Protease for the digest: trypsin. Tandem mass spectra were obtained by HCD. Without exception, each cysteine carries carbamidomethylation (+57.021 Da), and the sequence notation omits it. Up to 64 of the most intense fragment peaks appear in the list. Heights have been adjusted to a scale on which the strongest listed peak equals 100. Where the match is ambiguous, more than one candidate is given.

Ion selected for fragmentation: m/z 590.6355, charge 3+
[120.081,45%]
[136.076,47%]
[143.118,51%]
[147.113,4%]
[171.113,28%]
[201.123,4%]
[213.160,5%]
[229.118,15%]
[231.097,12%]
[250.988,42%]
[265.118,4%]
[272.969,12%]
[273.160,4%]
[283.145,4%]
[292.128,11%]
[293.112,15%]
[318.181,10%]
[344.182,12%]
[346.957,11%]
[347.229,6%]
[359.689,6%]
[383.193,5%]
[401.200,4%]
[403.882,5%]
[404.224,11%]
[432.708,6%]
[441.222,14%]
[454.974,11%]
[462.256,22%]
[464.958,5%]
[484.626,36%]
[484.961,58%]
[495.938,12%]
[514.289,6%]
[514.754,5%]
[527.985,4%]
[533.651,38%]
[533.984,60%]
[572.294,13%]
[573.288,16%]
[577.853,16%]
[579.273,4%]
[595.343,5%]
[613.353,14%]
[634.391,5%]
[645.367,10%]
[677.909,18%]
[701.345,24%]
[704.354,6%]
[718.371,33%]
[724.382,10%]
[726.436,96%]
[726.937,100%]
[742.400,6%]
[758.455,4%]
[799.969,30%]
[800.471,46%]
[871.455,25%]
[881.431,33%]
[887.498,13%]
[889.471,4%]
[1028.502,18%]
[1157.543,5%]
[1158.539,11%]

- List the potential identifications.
  GLTELVEFYQQN[+0.9840]SLK (99%)

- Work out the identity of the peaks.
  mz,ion
147.113,y1+
347.229,y3+
462.256,y4+
718.371,y6+
359.689,y6++
881.431,y7+
441.222,y7++
1028.502,y8+
514.754,y8++
1157.543,y9+
579.273,y9++
171.113,b2+
401.200,b4+
514.289,b5+
613.353,b6+
742.400,b7+
889.471,b8+
572.294,y5-H2O+
573.288,y5-NH3+
701.345,y6-NH3+
432.708,y7-NH3++
383.193,b4-H2O+
595.343,b6-H2O+
724.382,b7-H2O+
871.455,b8-H2O+
143.118,a2+
344.182,internal LTE
120.081,immonium F
136.076,immonium Y

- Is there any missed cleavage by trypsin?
  No site was missed.